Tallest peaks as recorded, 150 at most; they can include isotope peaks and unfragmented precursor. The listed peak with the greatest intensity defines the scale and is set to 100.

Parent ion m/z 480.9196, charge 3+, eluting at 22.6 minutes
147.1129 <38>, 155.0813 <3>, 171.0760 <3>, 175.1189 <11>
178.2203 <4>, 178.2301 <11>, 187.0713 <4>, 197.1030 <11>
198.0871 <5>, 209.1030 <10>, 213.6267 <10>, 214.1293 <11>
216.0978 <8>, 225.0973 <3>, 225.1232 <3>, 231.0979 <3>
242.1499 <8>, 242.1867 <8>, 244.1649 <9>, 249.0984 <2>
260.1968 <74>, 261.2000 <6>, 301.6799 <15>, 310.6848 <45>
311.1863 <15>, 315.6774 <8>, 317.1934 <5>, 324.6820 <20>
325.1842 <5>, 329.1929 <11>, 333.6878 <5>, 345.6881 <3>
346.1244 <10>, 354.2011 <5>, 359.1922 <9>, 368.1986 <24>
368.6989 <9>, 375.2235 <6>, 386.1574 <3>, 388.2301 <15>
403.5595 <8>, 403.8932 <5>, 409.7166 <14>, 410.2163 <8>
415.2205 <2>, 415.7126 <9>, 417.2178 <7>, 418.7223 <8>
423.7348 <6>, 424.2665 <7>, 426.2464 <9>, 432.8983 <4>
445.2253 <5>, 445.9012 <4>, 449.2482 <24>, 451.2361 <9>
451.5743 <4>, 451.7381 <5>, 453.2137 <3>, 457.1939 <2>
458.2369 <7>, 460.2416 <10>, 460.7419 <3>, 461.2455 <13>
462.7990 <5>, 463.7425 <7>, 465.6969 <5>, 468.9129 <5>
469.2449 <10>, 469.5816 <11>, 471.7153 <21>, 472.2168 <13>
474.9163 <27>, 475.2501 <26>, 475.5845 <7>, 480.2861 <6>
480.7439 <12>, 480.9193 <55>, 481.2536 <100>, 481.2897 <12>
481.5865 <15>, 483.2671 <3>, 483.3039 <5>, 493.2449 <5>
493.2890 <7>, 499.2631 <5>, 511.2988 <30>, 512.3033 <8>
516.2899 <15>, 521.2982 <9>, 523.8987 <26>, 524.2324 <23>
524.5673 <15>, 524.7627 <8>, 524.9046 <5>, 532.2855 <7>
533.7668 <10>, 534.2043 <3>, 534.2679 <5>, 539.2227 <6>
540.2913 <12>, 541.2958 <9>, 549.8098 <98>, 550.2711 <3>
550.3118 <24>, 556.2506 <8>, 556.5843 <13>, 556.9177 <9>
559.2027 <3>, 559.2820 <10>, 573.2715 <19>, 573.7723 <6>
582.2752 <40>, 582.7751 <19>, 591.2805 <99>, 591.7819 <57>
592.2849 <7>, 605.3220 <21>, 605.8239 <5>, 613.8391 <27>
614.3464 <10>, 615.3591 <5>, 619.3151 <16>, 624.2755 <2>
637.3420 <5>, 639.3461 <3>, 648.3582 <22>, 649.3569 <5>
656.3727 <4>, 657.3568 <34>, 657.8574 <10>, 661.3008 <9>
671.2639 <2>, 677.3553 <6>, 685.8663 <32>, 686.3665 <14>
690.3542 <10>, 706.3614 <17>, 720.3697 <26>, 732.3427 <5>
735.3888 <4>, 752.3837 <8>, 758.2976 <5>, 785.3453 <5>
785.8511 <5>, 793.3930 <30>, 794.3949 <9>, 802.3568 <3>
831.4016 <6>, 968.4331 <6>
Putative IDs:
1. GRPISHSTTEDLK 99%
Molecular formula: C60H101N19O22 | Precursor mass error: +0.1 ppm | Protein: ESF1 homolog (Esf1, Q3V1V3)
Fragment matches: 147.1129: y1, 260.1968: y2, 375.2235: y3, 706.3614: y6, 793.3930: y7, 214.1293: b2, 424.2665: b4, 511.2988: b5, 648.3582: b6, 324.6820: b6^2, 735.3888: b7, 368.1986: b7^2, 418.7223: b8^2, 469.2449: b9^2, 533.7668: b10^2, 591.2805: b11^2, 242.1867: y2-H2O, 197.1030: b2-NH3, 493.2890: b5-H2O, 315.6774: b6-H2O^2, 359.1922: b7-H2O^2, 409.7166: b8-H2O^2, 460.2416: b9-H2O^2, 524.7627: b10-H2O^2, 582.2752: b11-H2O^2, 483.3039: a5, 474.9163: prec-H2O^3, 480.9193: prec^3, 225.0973: internal SH, 231.0979: internal TE, 346.1244: internal TED, 261.2000: y2 iso1, 325.1842: b6^2 iso1, 368.6989: b7^2 iso1, 410.2163: b8-H2O^2 iso1, 460.7419: b9-H2O^2 iso1, 475.2501: prec-H2O^3 iso1, 475.5845: prec-H2O^3 iso2, 512.3033: b5 iso1, 534.2679: b10^2 iso1, 582.7751: b11-H2O^2 iso1, 591.7819: b11^2 iso1, 592.2849: b11^2 iso2, 649.3569: b6 iso1, 794.3949: y7 iso1

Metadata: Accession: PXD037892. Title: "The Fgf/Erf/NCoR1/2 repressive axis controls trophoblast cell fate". Organism of origin: Mus musculus. Sample details: strain: TSGFP trophoblast stem cell line; material: trophoblast stem cells; genotype: Tbl1x-3xFlag overexpression; treatment: PD0325901; dose: 3 µM; extract: anti-FLAG co-immunoprecipitation of nuclear extract, on-bead digest; method: Orbitrap Fusion Lumos. For digestion, trypsin was used. Method used for fragmentation: HCD.